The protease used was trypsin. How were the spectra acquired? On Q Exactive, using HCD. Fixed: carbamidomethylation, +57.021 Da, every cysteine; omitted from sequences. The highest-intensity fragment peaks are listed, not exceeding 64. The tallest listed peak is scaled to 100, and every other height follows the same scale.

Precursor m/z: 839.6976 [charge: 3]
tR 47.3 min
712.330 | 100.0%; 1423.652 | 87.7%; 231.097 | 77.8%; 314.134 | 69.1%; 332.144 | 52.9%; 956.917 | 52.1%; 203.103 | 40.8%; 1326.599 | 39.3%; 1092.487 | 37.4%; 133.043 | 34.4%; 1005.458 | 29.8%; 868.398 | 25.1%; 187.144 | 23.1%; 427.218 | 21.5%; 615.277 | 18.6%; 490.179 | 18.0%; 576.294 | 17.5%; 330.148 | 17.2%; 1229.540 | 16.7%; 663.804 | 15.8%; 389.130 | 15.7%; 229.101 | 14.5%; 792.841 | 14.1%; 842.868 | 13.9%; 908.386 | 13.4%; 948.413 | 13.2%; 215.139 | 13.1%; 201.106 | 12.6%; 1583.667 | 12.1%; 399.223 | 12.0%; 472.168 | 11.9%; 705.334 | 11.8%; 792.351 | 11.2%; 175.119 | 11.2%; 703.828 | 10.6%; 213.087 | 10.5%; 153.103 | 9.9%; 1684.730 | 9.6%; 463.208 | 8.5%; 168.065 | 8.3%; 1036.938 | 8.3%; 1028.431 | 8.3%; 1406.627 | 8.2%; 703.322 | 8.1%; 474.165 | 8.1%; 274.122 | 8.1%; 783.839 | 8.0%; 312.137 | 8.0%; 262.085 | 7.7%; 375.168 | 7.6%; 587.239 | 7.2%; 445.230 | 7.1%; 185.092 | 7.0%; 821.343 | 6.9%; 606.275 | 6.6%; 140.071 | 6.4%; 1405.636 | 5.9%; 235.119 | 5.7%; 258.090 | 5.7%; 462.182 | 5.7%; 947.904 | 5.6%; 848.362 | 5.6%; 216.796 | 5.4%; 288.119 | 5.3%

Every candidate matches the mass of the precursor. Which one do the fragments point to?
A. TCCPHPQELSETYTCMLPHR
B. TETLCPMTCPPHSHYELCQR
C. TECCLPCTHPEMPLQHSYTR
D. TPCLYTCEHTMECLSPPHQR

Answer: B

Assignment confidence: firm, 99%
Assignments:
mz,ion
712.330,y11++
1423.652,y11+
231.097,b2+
314.134,b3-H2O+
332.144,b3+
956.917,y15++
203.103,a2+
1326.599,y10+
1092.487,y8+
133.043,Imm-C(cam)
1005.458,y7+
868.398,y6+
187.144,internal TL-CO
427.218,b4-H2O+
615.277,y9++
490.179,internal CPMT
576.294,y4+
330.148,internal PMT
1229.540,y9+
663.804,y10++
389.130,internal CPM
229.101,internal PM
842.868,y13++
908.386,y14++
215.139,internal TL
201.106,internal PM-CO
705.334,y5+
792.351,y12++
175.119,y1+
703.828,y11-H2O++ M+1
213.087,b2-H2O+
1684.730,y13+
463.208,y3+
1036.938,y16++
1406.627,y11-NH3+
703.322,y11-H2O++
274.122,internal LC
783.839,y12-NH3++
312.137,internal PMT-H2O
262.085,internal TC
375.168,internal TLC
445.230,b4+
606.275,y9-H2O++
1405.636,y11-H2O+
235.119,internal PH
258.090,internal CP
947.904,y15-H2O++